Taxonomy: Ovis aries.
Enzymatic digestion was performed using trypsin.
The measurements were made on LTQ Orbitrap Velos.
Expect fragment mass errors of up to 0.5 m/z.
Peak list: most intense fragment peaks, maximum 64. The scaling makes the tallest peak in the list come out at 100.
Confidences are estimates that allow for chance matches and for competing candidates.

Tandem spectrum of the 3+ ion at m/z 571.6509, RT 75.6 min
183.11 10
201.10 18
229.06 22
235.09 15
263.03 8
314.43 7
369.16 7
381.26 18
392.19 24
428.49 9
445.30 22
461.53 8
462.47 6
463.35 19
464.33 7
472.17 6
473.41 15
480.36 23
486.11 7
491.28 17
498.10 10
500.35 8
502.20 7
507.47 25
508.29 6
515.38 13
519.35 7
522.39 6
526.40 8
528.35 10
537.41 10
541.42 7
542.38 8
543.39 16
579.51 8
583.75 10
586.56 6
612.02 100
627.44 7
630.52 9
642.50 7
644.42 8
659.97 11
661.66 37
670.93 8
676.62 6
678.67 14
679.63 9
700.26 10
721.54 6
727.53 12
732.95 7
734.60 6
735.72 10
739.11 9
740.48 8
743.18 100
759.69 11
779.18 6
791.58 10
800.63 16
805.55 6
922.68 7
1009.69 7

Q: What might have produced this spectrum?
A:
1. LDYVGGVSMLVVVPHK, 0.99

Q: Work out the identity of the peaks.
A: {"201.10": "a2", "229.06": "b2", "381.26": "y3", "392.19": "b3", "463.35": "y4-NH3 or a4", "480.36": "y4", "491.28": "b4", "579.51": "y5", "583.75": "y11 2+", "612.02": "y12 2+", "661.66": "y13 2+", "743.18": "y14 2+", "791.58": "y7", "800.63": "y15 2+", "922.68": "y8", "1009.69": "y9"}